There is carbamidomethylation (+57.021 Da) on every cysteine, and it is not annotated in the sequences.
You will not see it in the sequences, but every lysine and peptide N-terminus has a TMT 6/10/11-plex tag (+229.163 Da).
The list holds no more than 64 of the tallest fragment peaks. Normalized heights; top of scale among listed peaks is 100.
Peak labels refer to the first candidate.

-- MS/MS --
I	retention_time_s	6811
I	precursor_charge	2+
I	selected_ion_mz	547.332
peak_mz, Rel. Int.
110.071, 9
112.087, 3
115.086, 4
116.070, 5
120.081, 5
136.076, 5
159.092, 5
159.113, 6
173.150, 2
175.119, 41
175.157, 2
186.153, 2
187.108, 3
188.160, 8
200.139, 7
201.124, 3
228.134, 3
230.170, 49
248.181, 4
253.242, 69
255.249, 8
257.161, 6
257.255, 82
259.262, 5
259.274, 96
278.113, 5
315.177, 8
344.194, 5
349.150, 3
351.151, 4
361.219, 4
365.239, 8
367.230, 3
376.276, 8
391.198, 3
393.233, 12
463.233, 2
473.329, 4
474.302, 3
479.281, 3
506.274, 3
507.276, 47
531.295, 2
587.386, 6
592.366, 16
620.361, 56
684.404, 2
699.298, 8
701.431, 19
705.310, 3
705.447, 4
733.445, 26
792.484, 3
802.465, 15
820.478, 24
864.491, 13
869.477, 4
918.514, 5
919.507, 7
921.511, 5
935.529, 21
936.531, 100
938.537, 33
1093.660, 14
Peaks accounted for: y1 (175.119); y3 (361.219); y4 (474.302); y5 (587.386); y6 (701.431); b1 (393.233); b2 (507.276); b3 (620.361); b4 (733.445); b5 (820.478); y2-NH3 (257.161); y3-NH3 (344.194); y6-NH3 (684.404); b5-H2O (802.465); a1 (365.239); a2 (479.281); a3 (592.366); a4 (705.447); a5 (792.484); precursor (1093.660); imm(R-NH3) (112.087); imm(Y) (136.076); tag ion (230.170)
Sequences that fit:
1. YNLLSVR (confidence 99%)
Monoisotopic mass: 1092.6494 Da; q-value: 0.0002; Protein: SEA domain-containing protein (MGAL_10B007096, A0A8B6GMY8); Protein positions: 74-80; Protein's organism: Mytilus galloprovincialis; Observed mass: 1092.649 Da; Residues whose order the peaks leave open: none

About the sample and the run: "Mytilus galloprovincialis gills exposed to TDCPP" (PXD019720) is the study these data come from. The sample was taken from Mytilus galloprovincialis. The sample: run type: fraction series; material: gills; mixed conditions: control, solvent control (acetone) and TDCPP 10 µg/L at 7 and 28 days; extract: high pH reversed-phase peptide fraction; fraction: fraction 7. The digest was prepared with trypsin. Note that the instrument was LTQ Orbitrap Elite.